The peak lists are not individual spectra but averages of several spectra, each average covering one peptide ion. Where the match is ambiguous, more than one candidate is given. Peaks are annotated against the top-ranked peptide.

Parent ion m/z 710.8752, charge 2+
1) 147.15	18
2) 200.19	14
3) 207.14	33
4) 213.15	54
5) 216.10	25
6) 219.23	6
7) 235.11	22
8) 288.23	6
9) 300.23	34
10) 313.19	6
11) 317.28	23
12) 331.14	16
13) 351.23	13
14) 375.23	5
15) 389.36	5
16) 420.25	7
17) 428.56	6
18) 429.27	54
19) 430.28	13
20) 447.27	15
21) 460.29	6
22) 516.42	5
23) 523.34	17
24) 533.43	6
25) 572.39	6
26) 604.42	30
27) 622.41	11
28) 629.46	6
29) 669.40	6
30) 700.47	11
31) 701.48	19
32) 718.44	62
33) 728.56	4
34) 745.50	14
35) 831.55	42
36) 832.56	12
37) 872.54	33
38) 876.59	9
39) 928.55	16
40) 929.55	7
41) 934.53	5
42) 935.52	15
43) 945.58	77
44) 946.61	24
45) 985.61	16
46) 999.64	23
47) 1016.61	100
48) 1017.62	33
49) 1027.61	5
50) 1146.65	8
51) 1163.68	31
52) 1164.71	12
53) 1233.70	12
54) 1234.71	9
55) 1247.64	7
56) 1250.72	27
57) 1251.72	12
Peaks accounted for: 147.15 y1 | 317.28 y3 | 604.42 y6 | 718.44 y7 | 831.55 y8 | 945.58 y9 | 1016.61 y10 | 1163.68 y11 | 1250.72 y12 | 300.23 y3-NH3 | 700.47 y7-H2O | 928.55 y9-NH3 | 999.64 y10-NH3 | 1146.65 y11-NH3 | 1233.70 y12-NH3 | 572.39 b6-H2O | 832.56 y8 M+1 | 929.55 y9-NH3 M+1 | 946.61 y9 M+1 | 1017.62 y10 M+1 | 1164.71 y11 M+1 | 1234.71 y12-NH3 M+1 | 1251.72 y12 M+1
Rank 1: AVSFANLNSEAGLK [99%]
Mods: none
Calculated mass: 1419.7358 Da
Intensity explained: 57%
Residues the ladder does not order: A1-V2, S9-A11, G12-L13

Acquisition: The sample analysed here came from Zea mays. Fragmentation type: HCD. The fragment scans are low resolution (about ±0.5 m/z).